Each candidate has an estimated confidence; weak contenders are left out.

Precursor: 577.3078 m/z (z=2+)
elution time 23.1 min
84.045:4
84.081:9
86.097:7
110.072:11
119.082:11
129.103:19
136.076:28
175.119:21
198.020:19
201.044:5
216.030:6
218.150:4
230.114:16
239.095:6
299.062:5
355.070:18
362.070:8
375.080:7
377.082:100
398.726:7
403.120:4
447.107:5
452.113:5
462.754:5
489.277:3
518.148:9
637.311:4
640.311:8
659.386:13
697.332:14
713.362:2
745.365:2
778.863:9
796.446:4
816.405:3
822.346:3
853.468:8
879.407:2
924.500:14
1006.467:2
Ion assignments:
* 175.119 = y1
* 489.277 = y4
* 659.386 = y6
* 796.446 = y7
* 398.726 = y7 2+
* 853.468 = y8
* 924.500 = y9
* 462.754 = y9 2+
* 230.114 = b2
* 84.045 = imm Q-NH3
* 86.097 = imm L/I
* 110.072 = imm H
Possible sequences:
#1 TQAGHGINSLR [99%]
Mods: none | Mass error: +0.9 ppm | Matched intensity: 26% | Cleavages seen: 6 of 10 | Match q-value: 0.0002 | Source protein: Protein cordon-bleu (Cobl, Q5NBX1) | Location: 735-745 | Measured neutral mass: 1152.601 Da

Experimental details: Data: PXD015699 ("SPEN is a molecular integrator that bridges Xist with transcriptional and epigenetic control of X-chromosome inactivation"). This sample is of Mus musculus origin. The sample: material: nuclear extract; extract: GFP-trap immunoprecipitate. The proteins were cleaved with trypsin. Tandem mass spectra were obtained on Q Exactive HF-X by means of HCD fragmentation.